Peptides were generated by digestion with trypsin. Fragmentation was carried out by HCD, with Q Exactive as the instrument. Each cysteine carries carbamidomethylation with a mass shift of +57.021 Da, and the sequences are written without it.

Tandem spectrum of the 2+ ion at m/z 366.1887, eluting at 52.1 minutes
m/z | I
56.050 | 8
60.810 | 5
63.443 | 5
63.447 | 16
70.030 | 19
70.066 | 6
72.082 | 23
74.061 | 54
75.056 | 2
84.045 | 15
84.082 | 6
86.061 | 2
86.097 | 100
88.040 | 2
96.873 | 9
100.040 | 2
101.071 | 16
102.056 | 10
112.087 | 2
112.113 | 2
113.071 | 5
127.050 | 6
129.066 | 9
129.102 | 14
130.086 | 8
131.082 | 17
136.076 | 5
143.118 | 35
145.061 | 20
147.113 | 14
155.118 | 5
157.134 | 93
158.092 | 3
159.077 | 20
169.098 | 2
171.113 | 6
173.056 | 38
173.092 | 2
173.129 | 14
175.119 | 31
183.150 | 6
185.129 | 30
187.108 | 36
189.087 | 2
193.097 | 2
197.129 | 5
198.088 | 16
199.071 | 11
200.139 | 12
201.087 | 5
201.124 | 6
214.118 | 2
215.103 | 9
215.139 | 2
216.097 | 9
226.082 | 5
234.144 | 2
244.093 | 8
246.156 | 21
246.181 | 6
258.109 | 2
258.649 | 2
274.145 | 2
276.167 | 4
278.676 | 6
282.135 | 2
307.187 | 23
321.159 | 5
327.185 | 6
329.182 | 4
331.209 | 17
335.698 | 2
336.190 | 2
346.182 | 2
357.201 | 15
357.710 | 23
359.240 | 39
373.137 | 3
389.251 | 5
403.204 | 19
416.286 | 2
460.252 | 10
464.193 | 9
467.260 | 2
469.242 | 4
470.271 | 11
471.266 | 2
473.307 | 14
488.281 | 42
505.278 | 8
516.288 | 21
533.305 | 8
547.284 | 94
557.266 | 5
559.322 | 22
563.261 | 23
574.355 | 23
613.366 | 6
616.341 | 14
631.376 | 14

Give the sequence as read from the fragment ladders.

Precursor (2+) at m/z 366.1887: neutral mass 730.363 Da.

y ladder (C-terminus first), start = water + proton (19.018):
y1 175.119: +156.101 = R
y2 246.156: +71.037 = A
y3 359.240: +113.084 = L/I
y4 488.281: +129.041 = E
y5 559.322: +71.041 = A
y6 616.341: +57.019 = G
End of the y ladder to MH+: 115.03 = D

The b ions, taken from the N-terminus, build up from a proton (1.007):
b2 173.056: +172.049 = possibly D + G (order not shown)
b3 244.093: +71.037 = A
b4 373.137: +129.044 = E
Difference between MH+ less water and the last b ion: 340.22 = a gap of unknown composition

Peptide match DGAELAR; calc. mass 730.361 Da. The masses do not tell L from I, so that choice is not read from the ladders.

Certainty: firm
Annotated peaks: y1 175.119 | y2 246.156 | y3 359.240 | y4 488.281 | y5 559.322 | y6 616.341 | b2 173.056 | b3 244.093 | b4 373.137 | y1-NH3 158.092 | y4-H2O 470.271 | b3-H2O 226.082 | a1 88.040 | a2 145.061 | a3 216.097 | int(GAE) 258.109 | immonium E-H2O 84.045 | immonium L/I 86.097 | immonium E 102.056 | immonium R-NH3 112.087